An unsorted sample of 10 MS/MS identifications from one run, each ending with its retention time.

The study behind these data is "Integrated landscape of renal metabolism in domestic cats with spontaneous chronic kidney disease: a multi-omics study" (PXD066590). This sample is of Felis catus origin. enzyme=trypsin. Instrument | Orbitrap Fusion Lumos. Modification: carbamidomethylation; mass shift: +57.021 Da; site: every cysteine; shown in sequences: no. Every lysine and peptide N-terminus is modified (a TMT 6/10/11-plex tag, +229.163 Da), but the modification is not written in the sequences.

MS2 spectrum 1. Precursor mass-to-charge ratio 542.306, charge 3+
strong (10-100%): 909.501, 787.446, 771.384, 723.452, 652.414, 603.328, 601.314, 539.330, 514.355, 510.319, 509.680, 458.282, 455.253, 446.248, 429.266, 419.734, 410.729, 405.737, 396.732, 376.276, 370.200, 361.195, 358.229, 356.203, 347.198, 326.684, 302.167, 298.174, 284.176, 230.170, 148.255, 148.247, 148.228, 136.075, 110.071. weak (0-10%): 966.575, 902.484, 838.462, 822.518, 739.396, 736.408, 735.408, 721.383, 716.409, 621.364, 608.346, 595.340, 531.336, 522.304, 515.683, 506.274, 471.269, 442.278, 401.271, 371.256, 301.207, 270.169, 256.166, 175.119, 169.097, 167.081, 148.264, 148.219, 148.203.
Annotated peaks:
175.12: y1 +R
506.27: y4 +AIM(ox)
603.33: y5 +P
302.17: y5 2+
716.41: y6 +L
787.45: y7 +A
458.28: b2 +VE
595.34: b3 +H
298.17: b3 2+
326.68: b4 2+ +G
739.40: b5 +S
370.20: b5 2+
838.46: b6 +V
419.73: b6 2+
909.50: b7 +A
455.25: b7 2+
442.28: y4-CH4SO
539.33: y5-CH4SO
270.17: y5-CH4SO 2+
652.41: y6-CH4SO
723.45: y7-CH4SO
822.52: y8-CH4SO
966.58: y10-CH4SO
721.38: b5-H2O
361.20: b5-H2O 2+
410.73: b6-H2O 2+
446.25: b7-H2O 2+
169.10: internal PA
110.07: Imm-H
230.17: whole tag
Possible sequences:
1. VEHGSVALPAIM(ox)R: 99%
tR = 42.3 min

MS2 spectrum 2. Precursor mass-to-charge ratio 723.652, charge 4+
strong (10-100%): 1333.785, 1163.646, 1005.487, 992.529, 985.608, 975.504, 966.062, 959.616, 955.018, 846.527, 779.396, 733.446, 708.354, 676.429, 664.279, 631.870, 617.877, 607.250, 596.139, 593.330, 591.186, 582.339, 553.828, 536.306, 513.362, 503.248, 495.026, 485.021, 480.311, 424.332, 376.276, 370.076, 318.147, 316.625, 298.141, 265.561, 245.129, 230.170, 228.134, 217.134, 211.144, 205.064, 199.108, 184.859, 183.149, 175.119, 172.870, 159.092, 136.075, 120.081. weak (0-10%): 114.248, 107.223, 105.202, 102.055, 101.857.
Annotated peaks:
376.28: y1 +K
536.31: y2 +C
593.33: y3 +G
708.35: y4 +D
779.40: y5 +A
1005.49: y7 +PE
503.25: y7 2+
513.36: b3 +ALV
676.43: b4 +Y
733.45: b5 +G
846.53: b6 +I
959.62: b7 +L
1333.79: b11
183.15: internal PI-CO
205.06: internal M(ox)G
211.14: internal PI
217.13: internal PF-CO
228.13: internal GVA
245.13: internal PF
298.14: internal PEA
318.15: internal LM(ox)G
102.06: Imm-E
120.08: Imm-F
136.08: Imm-Y
230.17: whole tag
Possible sequences:
1. ALVYGILM(ox)GVAVPFPIPEADGCK: 99%
tR = 162.3 min

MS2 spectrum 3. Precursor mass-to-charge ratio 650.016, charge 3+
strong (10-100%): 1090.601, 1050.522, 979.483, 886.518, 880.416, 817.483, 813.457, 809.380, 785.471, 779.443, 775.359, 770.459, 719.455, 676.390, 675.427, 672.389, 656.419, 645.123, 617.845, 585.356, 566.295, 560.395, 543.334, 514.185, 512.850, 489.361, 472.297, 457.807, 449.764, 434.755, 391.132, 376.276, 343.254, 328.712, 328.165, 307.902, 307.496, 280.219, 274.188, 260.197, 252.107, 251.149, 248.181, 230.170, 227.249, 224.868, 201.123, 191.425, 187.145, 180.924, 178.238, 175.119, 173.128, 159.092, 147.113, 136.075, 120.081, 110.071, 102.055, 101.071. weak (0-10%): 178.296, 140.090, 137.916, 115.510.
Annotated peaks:
175.12: y1 +R
274.19: y2 +V
566.30: y4 +YE
809.38: y6 +NE
880.42: y7 +A
979.48: y8 +V
1050.52: y9 +A
343.25: b1 +I
472.30: b2 +E
543.33: b3 +A
656.42: b4 +I
770.46: b5 +N
101.07: Imm-Q
102.06: Imm-E
136.08: Imm-Y
230.17: whole tag
Possible sequences:
1. IEAINQAVANEYEVR: 99%
Probable co-eluting peptide: QVQSLTCEVDALK/3 at m/z 650.36, with y1 376.28, y2 489.36, y3 560.40, b3 585.36, b4 672.39, y4 675.43, b5 785.47, b6 886.52
tR = 114.9 min

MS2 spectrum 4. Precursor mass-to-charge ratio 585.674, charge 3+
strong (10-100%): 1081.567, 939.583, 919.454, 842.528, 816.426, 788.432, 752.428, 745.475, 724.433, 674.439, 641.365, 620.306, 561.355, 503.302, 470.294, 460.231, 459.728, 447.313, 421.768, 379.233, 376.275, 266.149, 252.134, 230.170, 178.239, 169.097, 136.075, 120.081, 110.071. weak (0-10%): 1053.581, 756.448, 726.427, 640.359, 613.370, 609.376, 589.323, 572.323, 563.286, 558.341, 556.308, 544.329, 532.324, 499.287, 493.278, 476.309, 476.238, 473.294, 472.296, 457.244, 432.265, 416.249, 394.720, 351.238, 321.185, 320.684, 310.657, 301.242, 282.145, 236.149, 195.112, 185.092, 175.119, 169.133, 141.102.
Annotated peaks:
376.28: y1 +K
447.31: y2 +A
561.36: y3 +N
674.44: y4 +I
745.48: y5 +A
842.53: y6 +P
421.77: y6 2+
939.58: y7 +P
470.29: y7 2+
416.25: b1 +W
563.29: b2 +M(ox)
620.31: b3 +G
816.43: b5 +PV
1081.57: b8 +PPA
544.33: y3-NH3
499.29: b2-CH4SO
556.31: b3-CH4SO
752.43: b5-CH4SO
788.43: a5
1053.58: a8
141.10: internal PA-CO
169.10: internal PA
195.11: internal PP
266.15: internal PPA
379.23: internal PPAI
493.28: internal PPAIN
230.17: whole tag
Possible sequences:
1. WM(ox)GPVPPAINAK: 99%
tR = 113.1 min

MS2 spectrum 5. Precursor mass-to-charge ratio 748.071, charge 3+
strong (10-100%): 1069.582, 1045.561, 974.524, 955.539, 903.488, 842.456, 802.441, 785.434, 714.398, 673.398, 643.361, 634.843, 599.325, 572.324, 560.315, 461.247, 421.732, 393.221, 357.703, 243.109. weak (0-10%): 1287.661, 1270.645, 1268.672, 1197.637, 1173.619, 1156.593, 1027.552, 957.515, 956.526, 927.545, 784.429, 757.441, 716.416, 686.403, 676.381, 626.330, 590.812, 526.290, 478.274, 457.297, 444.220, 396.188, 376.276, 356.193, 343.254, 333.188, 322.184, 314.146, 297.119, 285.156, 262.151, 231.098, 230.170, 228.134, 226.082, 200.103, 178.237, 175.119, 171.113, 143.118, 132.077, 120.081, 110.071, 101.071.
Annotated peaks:
175.12: y1 +R
262.15: y2 +S
333.19: y3 +A
461.25: y4 +Q
560.32: y5 +V
673.40: y6 +L
802.44: y7 +E
903.49: y8 +T
974.52: y9 +A
1045.56: y10 +A
1173.62: y11 +Q
1287.66: y12 +N
343.25: b1 +L
457.30: b2 +N
572.32: b3 +D
643.36: b4 +A
714.40: b5 +A
785.43: b6 +A
842.46: b7 +G
955.54: b8 +L
1069.58: b9 +N
1197.64: b10 +Q
1268.67: b11 +A
444.22: y4-NH3
784.43: y7-H2O
1027.55: y10-H2O
1156.59: y11-NH3
1270.65: y12-NH3
626.33: b4-NH3
686.40: a5
757.44: a6
927.55: a8
143.12: internal GL-CO
171.11: internal GL
200.10: internal QA
228.13: internal LN
231.10: internal TE
243.11: internal NQ
285.16: internal GLN
314.15: internal NQA
356.19: internal LNQ
101.07: Imm-Q
230.17: whole tag
Possible sequences:
1. LNDAAAGLNQAATELVQASR: 99%
tR = 143.3 min

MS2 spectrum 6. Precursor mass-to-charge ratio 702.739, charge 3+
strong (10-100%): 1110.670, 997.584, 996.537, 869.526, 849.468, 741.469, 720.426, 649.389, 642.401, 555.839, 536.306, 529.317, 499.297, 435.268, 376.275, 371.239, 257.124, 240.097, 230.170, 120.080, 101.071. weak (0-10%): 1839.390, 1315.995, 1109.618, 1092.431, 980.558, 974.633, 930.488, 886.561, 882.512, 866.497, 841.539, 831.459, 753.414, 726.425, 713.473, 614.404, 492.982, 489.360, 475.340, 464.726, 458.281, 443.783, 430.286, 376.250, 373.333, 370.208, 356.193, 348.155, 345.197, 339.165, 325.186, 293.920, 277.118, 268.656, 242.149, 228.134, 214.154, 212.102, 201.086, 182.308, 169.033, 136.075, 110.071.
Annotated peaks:
376.28: y1 +K
536.31: y2 +C
268.66: y2 2+
649.39: y3 +L
720.43: y4 +A
849.47: y5 +E
996.54: y6 +F
1109.62: y7 +L
345.20: b1 +D
458.28: b2 +I
529.32: b3 +A
642.40: b4 +L
741.47: b5 +V
869.53: b6 +Q
997.58: b7 +Q
1110.67: b8 +L
831.46: y5-H2O
980.56: b7-NH3
430.29: a2
614.40: a4
713.47: a5
201.09: internal EA
214.15: internal QL-CO
228.13: internal VQ
242.15: internal QL
257.12: internal QQ
277.12: internal FE
348.16: internal FEA
356.19: internal VQQ
370.21: internal QQL
101.07: Imm-Q
120.08: Imm-F
230.17: whole tag
Possible sequences:
1. DIALVQQLFEALCK: 99%
tR = 165.4 min

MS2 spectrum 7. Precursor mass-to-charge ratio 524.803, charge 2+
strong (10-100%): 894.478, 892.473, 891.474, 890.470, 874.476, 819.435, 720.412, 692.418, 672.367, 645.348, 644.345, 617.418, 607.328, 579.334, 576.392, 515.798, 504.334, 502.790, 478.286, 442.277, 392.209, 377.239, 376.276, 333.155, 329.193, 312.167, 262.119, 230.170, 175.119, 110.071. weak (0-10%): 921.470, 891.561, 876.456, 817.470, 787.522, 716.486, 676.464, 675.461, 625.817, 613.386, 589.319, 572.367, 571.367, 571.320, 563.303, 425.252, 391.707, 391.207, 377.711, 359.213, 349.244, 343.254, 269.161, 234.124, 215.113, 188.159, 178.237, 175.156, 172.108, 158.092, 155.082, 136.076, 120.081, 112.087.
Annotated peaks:
175.12: y1 +R
329.19: y3 +PG
442.28: y4 +L
571.32: y5 +E
672.37: y6 +T
377.24: b1 +F
478.29: b2 +T
607.33: b3 +E
720.41: b4 +L
817.47: b5 +P
158.09: y1-NH3
215.11: y2-NH3
312.17: y3-NH3
425.25: y4-NH3
589.32: b3-H2O
349.24: a1
579.33: a3
692.42: a4
515.80: p-H2O 2+
155.08: internal PG
112.09: Imm-R-NH3
120.08: Imm-F
230.17: whole tag
Possible sequences:
1. FTELPGR: 99%
tR = 49.8 min

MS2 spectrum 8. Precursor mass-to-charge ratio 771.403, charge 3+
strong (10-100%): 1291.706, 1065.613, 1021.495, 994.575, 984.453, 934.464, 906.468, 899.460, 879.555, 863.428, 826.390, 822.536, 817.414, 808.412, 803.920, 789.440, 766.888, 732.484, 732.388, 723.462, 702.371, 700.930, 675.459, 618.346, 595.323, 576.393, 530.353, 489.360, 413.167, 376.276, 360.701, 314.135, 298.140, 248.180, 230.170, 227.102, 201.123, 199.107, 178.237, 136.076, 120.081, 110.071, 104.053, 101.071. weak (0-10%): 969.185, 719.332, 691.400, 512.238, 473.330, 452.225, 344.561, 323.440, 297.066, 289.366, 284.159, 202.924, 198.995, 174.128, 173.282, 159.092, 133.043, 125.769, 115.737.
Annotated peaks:
376.28: y1 +K
489.36: y2 +L
576.39: y3 +S
675.46: y4 +V
732.48: y5 +G
879.56: y6 +F
994.58: y7 +D
1065.61: y8 +A
1291.71: y10 +PE
618.35: b4
732.39: b5 +N
863.43: b6 +M
934.46: b7 +A
1021.50: b8 +S
906.47: a7
199.11: internal PE-CO
201.12: internal SL
227.10: internal PE
298.14: internal PEA
314.14: internal SPE
413.17: internal PEAD
104.05: Imm-M
120.08: Imm-F
230.17: whole tag
Possible sequences:
1. GPSFNMASPEADFGVSLK: 99%
tR = 141.0 min

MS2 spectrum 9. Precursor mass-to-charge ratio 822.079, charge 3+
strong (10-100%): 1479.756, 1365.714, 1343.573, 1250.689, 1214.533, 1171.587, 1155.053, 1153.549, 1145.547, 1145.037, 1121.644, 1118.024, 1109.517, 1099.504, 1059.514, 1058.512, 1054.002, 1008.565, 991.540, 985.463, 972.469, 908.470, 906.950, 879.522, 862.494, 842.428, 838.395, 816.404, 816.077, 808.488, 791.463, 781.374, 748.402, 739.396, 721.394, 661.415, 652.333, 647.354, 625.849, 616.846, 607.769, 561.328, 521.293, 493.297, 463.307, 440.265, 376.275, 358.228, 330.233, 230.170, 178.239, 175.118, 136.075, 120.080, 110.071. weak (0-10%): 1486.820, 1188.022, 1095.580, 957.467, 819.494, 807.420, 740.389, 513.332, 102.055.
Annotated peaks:
175.12: y1 +R
661.42: y3 +KE
808.49: y4 +F
879.52: y5 +A
440.27: y5 2+
1008.57: y6 +E
1121.64: y7 +L
561.33: y7 2+
1250.69: y8 +E
625.85: y8 2+
1365.71: y9 +D
1479.76: y10 +N
740.39: y10 2+
842.43: y12 2+ +GF
906.95: y13 2+ +E
972.47: y14 2+ +M
1054.00: y15 2+ +Y
358.23: b1 +Q
521.29: b2 +Y
652.33: b3 +M
781.37: b4 +E
838.40: b5 +G
985.46: b6 +F
1099.50: b7 +N
1214.53: b8 +D
1343.57: b9 +E
1145.55: b15 2+
791.46: y4-NH3
862.49: y5-NH3
991.54: y6-NH3
616.85: y8-H2O 2+
330.23: a1
493.30: a2
957.47: a6
816.08: p-H2O 3+
816.40: p-NH3 3+
102.06: Imm-E
120.08: Imm-F
136.08: Imm-Y
230.17: whole tag
Possible sequences:
1. QYMEGFNDELEAFKER: 99%
tR = 130.1 min

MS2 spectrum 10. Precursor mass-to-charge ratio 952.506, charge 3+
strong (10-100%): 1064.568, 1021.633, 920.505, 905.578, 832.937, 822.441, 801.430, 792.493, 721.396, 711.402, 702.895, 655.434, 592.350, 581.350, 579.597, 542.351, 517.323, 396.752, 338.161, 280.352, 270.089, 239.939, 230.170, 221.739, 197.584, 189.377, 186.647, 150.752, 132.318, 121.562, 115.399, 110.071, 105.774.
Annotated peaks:
592.35: y3 +ESK
721.40: y4 +E
822.44: y5 +T
1064.57: y7 +EI
542.35: b3 +LAQ
655.43: b4 +I
792.49: b5 +H
396.75: b5 2+
905.58: b6 +I
517.32: b7 2+ +Q
581.35: b8 2+ +Q
702.90: b10 2+ +QD
110.07: Imm-H
230.17: whole tag
Possible sequences:
1. LAQIHIQQQDQCVEITEESK: 99%
tR = 90.8 min